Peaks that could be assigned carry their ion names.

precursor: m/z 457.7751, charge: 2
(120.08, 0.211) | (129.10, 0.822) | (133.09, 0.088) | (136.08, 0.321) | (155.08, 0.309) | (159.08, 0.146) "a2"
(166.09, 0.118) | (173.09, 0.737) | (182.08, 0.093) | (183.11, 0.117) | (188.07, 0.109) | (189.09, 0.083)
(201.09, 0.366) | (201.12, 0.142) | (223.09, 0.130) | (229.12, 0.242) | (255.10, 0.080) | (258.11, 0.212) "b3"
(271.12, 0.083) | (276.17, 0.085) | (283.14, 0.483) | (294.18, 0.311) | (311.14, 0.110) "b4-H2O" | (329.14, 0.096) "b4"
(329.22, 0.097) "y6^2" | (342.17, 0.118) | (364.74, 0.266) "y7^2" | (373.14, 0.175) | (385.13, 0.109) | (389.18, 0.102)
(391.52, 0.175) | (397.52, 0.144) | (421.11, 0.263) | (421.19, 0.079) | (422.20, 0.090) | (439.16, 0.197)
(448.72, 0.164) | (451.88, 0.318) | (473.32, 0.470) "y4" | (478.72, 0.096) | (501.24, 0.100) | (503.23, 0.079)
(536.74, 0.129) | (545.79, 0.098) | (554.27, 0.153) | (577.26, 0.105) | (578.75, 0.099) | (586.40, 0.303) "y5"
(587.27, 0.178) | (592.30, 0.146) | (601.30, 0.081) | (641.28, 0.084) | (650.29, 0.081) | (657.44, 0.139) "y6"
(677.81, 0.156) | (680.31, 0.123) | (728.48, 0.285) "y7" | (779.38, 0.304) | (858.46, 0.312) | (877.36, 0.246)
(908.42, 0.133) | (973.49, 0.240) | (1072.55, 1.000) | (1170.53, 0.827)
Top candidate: GEAALGKRL (98%)
Modifications: none | Elemental formula: C39H71N13O12 | Theoretical neutral mass: 913.5345 Da | Precursor error: +1.2 ppm | Matched intensity: 15% | Bonds covered: 4 of 8 | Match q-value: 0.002 | Protein: Polyunsaturated fatty acid lipoxygenase ALOX15 (ALOX15, P16050) | Residues: 31-39 | Taxon: Homo sapiens

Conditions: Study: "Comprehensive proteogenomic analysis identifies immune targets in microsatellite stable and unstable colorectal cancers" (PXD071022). Material from Homo sapiens was analysed. Sample details: material: primary tumor tissue (sigmoid colon); clinical group: colon adenocarcinoma; extract: HLA class I peptides (W6/32 immunoprecipitation). The spectra come from peptides that were not subjected to protease digestion. For these measurements the instrument was Orbitrap Ascend.